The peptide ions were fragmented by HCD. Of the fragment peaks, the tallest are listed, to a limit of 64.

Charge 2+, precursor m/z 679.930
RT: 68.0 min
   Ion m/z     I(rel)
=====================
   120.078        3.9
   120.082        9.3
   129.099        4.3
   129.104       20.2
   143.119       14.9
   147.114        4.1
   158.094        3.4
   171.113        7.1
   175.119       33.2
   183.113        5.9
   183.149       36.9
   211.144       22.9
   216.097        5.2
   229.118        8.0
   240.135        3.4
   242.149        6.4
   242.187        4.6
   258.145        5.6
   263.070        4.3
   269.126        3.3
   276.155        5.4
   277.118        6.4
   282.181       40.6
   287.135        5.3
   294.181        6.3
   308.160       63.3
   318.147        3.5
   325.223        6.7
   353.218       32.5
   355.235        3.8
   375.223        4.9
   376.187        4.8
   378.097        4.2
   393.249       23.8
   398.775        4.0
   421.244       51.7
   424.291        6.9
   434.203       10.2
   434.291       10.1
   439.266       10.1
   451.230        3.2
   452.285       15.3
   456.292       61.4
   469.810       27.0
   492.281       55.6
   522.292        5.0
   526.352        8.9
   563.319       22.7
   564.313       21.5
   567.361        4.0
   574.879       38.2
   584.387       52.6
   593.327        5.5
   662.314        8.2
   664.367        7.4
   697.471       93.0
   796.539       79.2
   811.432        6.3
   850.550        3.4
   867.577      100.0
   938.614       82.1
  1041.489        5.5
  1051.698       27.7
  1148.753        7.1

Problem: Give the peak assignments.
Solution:
143.119 internal AV-CO
158.094 y1-NH3
171.113 internal AV
175.119 y1
183.113 a2
183.149 internal PL-CO
211.144 internal PL
242.149 internal AAV
242.187 internal IK
282.181 internal PLA
308.160 b3
353.218 internal PLAA
355.235 internal LAAV
393.249 a4
398.775 y7 2+
421.244 b4
434.291 y8 2+
439.266 y4-NH3
452.285 b9 2+
456.292 y4
469.810 y9 2+
492.281 b5
526.352 y10 2+
563.319 b6
567.361 y5-NH3
574.879 y11 2+
584.387 y5
697.471 y6
796.539 y7
850.550 y8-NH3
867.577 y8
938.614 y9
1051.698 y10
1148.753 y11

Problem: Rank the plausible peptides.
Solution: (-17.03)-QVPLAAVIKPLAR
Posterior probability: 0.99

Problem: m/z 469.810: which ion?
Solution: You are looking at y9 2+ at m/z 469.810, which corresponds to the last 9 residues (AAVIKPLAR), charge 2+.

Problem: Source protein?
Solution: Protein transport protein Sec24C (SEC24C, P53992), residues 392 to 404.

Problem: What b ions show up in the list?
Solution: b3, b4, b5, b6 and b9.